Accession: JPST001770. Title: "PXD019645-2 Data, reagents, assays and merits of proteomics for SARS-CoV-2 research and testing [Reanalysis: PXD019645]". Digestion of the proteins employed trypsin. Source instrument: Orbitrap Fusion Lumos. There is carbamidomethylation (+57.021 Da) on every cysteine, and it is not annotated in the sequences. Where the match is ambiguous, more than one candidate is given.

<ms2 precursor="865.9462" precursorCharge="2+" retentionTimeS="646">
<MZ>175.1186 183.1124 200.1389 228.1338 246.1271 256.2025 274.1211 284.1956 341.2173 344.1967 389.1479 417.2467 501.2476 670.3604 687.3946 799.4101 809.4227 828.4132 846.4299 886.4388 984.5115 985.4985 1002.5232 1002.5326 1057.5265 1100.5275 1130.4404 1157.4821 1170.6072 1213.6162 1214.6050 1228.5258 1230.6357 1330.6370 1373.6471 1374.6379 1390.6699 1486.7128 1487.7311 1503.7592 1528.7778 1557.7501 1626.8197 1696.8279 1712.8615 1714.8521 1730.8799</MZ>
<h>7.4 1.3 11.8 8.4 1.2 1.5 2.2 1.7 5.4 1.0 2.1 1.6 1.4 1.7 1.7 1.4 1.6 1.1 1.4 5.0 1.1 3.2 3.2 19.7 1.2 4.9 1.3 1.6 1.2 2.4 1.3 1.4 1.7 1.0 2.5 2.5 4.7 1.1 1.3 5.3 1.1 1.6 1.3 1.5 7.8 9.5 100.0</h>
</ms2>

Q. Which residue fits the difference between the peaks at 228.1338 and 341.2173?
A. The spacing of 113.0835 matches leucine or isoleucine (L/I), whose residue mass is 113.0841.

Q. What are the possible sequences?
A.
#1 NLLCLDVSENRLER, probability 99%

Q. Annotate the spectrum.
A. 175.12 is y1; 417.25 is y3; 687.39 is y5; 1002.53 is y8; 1230.64 is y10; 1390.67 is y11; 1503.76 is y12; 228.13 is b2; 341.22 is b3; 501.25 is b4; 670.36 is y5-NH3; 799.41 is y6-NH3; 886.44 is y7-NH3; 984.51 is y8-H2O; 985.50 is y8-NH3; 1100.53 is y9-NH3; 1213.62 is y10-NH3; 1373.65 is y11-NH3; 1486.71 is y12-NH3; 200.14 is a2; 1730.88 is parent; 389.15 is CLD internal

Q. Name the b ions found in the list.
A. b2, b3 and b4.

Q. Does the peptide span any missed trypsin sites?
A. The missed-cleavage count is 1, with no cut after R11.

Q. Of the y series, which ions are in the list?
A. y1, y3, y5, y8, y10, y11 and y12.

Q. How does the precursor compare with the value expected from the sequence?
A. Calculated m/z 865.9463 implies an error of -0.2 ppm.